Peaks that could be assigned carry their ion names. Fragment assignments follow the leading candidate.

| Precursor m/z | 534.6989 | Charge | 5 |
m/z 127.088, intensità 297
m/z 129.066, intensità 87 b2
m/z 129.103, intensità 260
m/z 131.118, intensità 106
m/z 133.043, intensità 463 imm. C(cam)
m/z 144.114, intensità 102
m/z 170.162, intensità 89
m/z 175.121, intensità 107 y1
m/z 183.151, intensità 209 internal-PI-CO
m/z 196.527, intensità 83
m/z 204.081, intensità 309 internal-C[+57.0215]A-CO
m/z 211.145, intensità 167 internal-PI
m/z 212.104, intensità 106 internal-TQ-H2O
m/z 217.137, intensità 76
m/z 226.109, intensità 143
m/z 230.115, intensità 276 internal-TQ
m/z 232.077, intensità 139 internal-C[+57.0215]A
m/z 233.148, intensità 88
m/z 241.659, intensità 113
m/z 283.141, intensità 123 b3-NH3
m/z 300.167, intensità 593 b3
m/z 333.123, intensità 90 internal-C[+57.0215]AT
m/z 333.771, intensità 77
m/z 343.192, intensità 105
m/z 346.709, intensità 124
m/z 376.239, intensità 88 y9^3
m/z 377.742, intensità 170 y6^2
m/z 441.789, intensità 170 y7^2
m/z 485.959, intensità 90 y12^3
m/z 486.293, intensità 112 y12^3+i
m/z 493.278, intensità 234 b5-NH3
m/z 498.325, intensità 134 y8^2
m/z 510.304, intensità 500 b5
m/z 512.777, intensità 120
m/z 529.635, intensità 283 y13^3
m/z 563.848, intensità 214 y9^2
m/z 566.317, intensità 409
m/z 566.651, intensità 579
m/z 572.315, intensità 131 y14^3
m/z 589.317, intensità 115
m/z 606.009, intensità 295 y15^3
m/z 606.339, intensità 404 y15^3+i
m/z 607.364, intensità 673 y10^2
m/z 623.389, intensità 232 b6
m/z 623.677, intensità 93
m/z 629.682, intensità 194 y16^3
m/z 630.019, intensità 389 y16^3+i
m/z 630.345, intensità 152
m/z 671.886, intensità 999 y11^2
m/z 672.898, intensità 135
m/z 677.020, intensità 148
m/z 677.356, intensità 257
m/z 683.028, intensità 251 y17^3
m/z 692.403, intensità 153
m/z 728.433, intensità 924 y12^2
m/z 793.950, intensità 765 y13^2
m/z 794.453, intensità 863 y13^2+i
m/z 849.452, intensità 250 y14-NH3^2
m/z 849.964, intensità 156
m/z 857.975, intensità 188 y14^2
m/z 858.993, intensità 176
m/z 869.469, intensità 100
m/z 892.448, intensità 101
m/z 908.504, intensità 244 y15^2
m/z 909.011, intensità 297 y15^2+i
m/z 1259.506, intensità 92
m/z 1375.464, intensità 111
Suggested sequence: AGK[+43.0058]PIIC[+57.0215]ATQMLESMIKKPRPTR
Conf.: favoured
Other possibilities: [+43.0058]-AGKPIIC[+57.0215]ATQMLESMIKKPRPTR, outside chance
Localization is not certain.
Measured neutral mass: 2668.458 Da

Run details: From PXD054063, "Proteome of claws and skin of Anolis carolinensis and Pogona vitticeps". Species in the dataset: Anolis carolinensis and Pogona vitticeps. Sample details: material: back skin. Digestion: trypsin. Acquisition: HCD on Orbitrap Exploris 480.